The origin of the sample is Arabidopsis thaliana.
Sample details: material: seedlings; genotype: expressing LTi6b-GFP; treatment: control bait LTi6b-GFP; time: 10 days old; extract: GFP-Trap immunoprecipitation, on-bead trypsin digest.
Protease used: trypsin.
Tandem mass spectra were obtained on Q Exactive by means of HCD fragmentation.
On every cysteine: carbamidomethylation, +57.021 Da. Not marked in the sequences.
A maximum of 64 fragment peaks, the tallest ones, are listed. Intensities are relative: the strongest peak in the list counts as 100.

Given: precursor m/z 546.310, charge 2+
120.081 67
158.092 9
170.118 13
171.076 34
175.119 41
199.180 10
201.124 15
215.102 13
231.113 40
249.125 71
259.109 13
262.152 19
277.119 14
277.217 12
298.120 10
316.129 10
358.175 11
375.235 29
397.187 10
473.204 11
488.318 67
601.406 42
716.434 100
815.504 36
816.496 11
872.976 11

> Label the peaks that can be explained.
120.081 [Imm-F], 158.092 [y1-NH3], 175.119 [y1], 201.124 [int. LS], 215.102 [int. VD], 249.125 [a2], 259.109 [b2-H2O], 262.152 [y2], 277.119 [b2], 358.175 [b3-H2O], 375.235 [y3], 473.204 [b4-H2O], 488.318 [y4], 601.406 [y5], 716.434 [y6], 815.504 [y7]

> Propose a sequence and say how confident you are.
EFVDIILSR (confidence 99%)

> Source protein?
Nucleolar GTP-binding protein 1 (At1g50920, Q9C6I8), residues 17 to 25; the same sequence is also encoded elsewhere (other genes: 1).